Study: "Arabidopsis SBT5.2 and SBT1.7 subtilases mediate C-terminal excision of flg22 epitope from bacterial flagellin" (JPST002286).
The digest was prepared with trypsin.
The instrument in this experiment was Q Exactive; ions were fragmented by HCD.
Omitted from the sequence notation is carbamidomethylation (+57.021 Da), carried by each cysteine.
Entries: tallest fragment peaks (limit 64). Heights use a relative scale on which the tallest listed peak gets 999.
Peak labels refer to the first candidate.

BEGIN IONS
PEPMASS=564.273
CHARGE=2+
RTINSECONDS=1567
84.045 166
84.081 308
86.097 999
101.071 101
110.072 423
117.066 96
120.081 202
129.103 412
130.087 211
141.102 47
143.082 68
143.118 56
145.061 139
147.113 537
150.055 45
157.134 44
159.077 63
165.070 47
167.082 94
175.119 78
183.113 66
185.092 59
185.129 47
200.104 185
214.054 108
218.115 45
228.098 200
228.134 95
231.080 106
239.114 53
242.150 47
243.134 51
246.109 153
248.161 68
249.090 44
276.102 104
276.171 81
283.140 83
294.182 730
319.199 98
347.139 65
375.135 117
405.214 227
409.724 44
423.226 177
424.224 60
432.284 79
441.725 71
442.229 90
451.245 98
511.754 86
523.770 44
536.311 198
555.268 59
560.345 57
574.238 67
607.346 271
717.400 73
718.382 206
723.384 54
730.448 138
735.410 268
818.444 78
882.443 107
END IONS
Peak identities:
m/z 147.113: y1+
m/z 294.182: y2+
m/z 423.226: y3+
m/z 536.311: y4+
m/z 607.346: y5+
m/z 735.410: y6+
m/z 882.443: y7+
m/z 441.725: y7++
m/z 145.061: b2+
m/z 246.109: b3+
m/z 129.103: y1-H2O+
m/z 130.087: y1-NH3+
m/z 276.171: y2-H2O+
m/z 405.214: y3-H2O+
m/z 717.400: y6-H2O+
m/z 718.382: y6-NH3+
m/z 818.444: y7-CH4SO+
m/z 409.724: y7-CH4SO++
m/z 511.754: y9-H2O++
m/z 228.098: b3-H2O+
m/z 375.135: b4-H2O+
m/z 117.066: a2+
m/z 218.115: a3+
m/z 555.268: p-H2O++
m/z 157.134: int(AL-CO)
m/z 159.077: int(GT)
m/z 185.129: int(AL)
m/z 200.104: int(QA)
m/z 231.080: int(TM[Oxidation]-H2O)
m/z 243.134: int(LE)
m/z 249.090: int(TM[Oxidation])
m/z 276.102: int(M[Oxidation]Q)
m/z 347.139: int(M[Oxidation]QA)
m/z 442.229: int(QALE)
m/z 84.045: imm E-H2O
m/z 84.081: imm K-NH3
m/z 86.097: imm L/I
m/z 101.071: imm Q
m/z 120.081: imm F
Candidates, best first:
- SGTM[Oxidation]QALEFK (confident, 99%)
PTMs: oxidation on M4 | Molecular formula: C48H78N12O17S | Monoisotopic mass: 1126.5329 Da | Bond coverage: 8 of 9 | Order taken from the database: S1-G2